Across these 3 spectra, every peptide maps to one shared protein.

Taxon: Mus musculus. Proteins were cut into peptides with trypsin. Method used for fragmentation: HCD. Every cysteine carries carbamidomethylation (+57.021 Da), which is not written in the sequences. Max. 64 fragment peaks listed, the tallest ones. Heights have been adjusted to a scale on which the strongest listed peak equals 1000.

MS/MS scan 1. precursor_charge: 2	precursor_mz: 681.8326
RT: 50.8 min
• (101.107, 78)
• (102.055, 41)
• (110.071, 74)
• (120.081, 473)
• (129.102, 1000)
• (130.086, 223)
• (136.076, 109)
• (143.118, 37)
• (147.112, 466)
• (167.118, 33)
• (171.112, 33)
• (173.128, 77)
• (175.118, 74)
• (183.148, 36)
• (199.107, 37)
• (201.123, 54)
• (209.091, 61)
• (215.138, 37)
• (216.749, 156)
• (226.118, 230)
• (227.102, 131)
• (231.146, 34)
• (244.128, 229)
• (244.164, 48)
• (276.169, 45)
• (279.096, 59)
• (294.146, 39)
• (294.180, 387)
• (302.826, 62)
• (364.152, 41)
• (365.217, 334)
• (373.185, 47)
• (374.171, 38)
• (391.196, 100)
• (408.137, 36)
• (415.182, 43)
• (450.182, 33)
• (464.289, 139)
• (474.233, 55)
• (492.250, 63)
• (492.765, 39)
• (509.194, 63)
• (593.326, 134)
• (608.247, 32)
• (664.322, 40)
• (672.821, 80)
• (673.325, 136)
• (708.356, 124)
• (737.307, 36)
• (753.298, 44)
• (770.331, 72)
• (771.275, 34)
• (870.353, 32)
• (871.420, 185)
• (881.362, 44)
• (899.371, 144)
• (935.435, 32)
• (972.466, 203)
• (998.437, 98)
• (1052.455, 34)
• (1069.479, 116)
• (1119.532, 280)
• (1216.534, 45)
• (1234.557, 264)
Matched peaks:
101.107,a1
102.055,imm. E
120.081,imm. F
129.102,y1-H2O
130.086,y1-NH3
136.076,imm. Y
143.118,internal VA-CO
147.112,y1
171.112,internal VA
226.118,b2-H2O
227.102,b2-NH3
244.128,b2
276.169,y2-H2O
279.096,internal YD
294.180,y2
364.152,internal DFT
365.217,y3
373.185,b3-H2O
374.171,b3-NH3
391.196,b3
408.137,internal YDE
415.182,internal DEVA
464.289,y4
474.233,b4-H2O
492.250,b4
593.326,y5
672.821,precursor-H2O++
673.325,precursor-NH3++
708.356,y6
753.298,b6-NH3
770.331,b6
871.420,y7
881.362,b7-H2O
899.371,b7
972.466,y8
998.437,b8
1052.455,b9-NH3
1069.479,b9
1119.532,y9
1216.534,b10
1234.557,y10
Ranked matches:
1) KDFTYDEVAFK, probability 0.99

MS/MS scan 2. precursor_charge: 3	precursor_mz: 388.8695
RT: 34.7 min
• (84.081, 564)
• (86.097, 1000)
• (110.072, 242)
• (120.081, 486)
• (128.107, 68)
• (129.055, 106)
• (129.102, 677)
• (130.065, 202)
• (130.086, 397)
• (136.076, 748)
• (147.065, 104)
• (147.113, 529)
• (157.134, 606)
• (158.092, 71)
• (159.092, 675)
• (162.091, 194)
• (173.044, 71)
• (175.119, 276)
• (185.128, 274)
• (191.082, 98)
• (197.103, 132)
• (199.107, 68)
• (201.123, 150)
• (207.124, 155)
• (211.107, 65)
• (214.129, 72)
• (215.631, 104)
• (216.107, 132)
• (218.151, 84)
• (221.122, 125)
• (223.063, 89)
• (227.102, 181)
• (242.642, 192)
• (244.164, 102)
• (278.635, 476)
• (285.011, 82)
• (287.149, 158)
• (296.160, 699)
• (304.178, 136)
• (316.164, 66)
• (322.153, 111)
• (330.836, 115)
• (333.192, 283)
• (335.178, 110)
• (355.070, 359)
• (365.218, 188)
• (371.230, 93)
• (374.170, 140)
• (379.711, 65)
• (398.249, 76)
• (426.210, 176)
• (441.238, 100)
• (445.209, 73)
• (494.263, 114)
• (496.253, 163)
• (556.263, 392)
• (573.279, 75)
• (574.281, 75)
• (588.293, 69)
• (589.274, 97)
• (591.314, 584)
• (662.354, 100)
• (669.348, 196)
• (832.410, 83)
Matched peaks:
84.081,imm. K-NH3
86.097,imm. L/I
110.072,imm. H
120.081,imm. F
129.102,y1-H2O
130.086,y1-NH3
136.076,imm. Y
147.113,y1
159.092,imm. W
221.122,b3++
278.635,b4++
287.149,b2-NH3
304.178,b2
316.164,y2-NH3
333.192,y2
335.178,b5++
441.238,b3
496.253,y3
556.263,b4
669.348,b5
832.410,b6
Ranked matches:
1) FRHDLYWK, probability 0.99

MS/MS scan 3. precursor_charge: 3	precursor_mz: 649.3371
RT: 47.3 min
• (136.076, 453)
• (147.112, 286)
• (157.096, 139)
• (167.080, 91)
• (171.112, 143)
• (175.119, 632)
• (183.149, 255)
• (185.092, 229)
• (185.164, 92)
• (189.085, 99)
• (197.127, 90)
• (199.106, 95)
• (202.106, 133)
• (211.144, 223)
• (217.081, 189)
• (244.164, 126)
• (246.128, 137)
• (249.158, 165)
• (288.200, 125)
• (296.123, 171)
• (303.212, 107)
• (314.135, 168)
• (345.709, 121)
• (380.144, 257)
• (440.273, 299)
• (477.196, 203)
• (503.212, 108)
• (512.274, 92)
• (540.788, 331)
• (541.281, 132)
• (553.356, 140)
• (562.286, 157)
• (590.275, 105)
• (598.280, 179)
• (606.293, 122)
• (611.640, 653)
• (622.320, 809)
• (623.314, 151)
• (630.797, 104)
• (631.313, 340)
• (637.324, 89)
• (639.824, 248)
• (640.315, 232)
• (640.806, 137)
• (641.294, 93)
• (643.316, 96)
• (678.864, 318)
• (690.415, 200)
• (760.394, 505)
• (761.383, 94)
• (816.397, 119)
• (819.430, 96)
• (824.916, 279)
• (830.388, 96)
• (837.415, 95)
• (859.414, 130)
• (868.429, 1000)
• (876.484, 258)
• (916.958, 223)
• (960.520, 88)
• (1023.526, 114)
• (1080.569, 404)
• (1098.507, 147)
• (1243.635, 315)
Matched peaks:
136.076,imm. Y
157.096,internal PS-CO
167.080,internal PS-H2O
175.119,y1
183.149,a2
185.092,internal PS
189.085,internal SE-CO
211.144,b2
217.081,internal SE
296.123,internal PSE-H2O
303.212,y2
314.135,internal PSE
345.709,y5++
380.144,internal SEY
440.273,y3
477.196,internal PSEY
512.274,y8++
540.788,y9++
553.356,y4
562.286,a5
590.275,b5
611.640,y15+++
622.320,y10++
678.864,y11++
690.415,y5
760.394,y12++
816.397,y13-NH3++
824.916,y13++
868.429,y14++
876.484,y7
916.958,y15++
1080.569,y9
1243.635,y10
Ranked matches:
1) LPSEYIYGFGEHIHKR, probability 0.99

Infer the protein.
Sucrase-isomaltase, intestinal (Sis, F8VQM5).